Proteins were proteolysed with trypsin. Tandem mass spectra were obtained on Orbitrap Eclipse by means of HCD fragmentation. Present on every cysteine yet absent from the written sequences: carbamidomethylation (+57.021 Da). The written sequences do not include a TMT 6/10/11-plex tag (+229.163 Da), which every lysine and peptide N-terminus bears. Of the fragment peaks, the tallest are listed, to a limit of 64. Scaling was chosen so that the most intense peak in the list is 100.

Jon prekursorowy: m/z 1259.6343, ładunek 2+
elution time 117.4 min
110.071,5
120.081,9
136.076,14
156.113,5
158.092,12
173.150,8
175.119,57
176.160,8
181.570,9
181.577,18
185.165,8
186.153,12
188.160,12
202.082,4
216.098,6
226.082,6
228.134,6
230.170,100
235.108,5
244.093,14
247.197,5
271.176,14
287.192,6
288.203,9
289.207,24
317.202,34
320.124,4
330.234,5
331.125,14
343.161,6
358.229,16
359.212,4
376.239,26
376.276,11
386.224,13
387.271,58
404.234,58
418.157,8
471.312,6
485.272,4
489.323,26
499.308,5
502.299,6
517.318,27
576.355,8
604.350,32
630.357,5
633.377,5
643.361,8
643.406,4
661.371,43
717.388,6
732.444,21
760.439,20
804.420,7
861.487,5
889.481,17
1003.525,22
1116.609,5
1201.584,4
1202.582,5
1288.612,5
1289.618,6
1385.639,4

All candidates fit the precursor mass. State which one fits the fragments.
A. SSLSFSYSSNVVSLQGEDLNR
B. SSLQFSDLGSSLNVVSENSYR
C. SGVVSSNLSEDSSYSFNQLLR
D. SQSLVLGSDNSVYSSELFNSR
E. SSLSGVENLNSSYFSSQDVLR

E. The number of matched b and y ions is 6 for A, 4 for B, 3 for C, 5 for D and 18 for E.

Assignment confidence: 0.99
Ion assignments:
- 230.170: whole tag
- 404.234: b2
- 387.271: y3
- 175.119: y1
- 661.371: b5
- 317.202: b1
- 604.350: b4
- 517.318: b3
- 489.323: a3
- 376.239: a2
- 289.207: a1
- 1003.525: b8
- 732.444: a6
- 760.439: b6
- 889.481: b7
- 331.125: int(SQD)
- 271.176: y2-NH3
- 244.093: int(EN)
- 136.076: imm(Y)
- 386.224: b2-H2O
- 158.092: y1-NH3
- 288.203: y2
- 120.081: imm(F)
- 418.157: int(SSQD)
- 643.361: b5-H2O
- 576.355: a4
- 804.420: y7
- 502.299: y4
- 343.161: int(VEN)
- 717.388: y6
- 226.082: int(EN-H2O)
- 1289.618: y11 M+1
- 228.134: int(NL)
- 216.098: int(SQ)
- 630.357: y5
- 1202.582: y10 M+1
- 1288.612: y11
- 235.108: int(FS)
- 633.377: a5
- 499.308: b3-H2O
- 861.487: a7
- 1116.609: b9
- 202.082: int(NS)
- 1385.639: y12-NH3
- 1201.584: y10
- 485.272: y4-NH3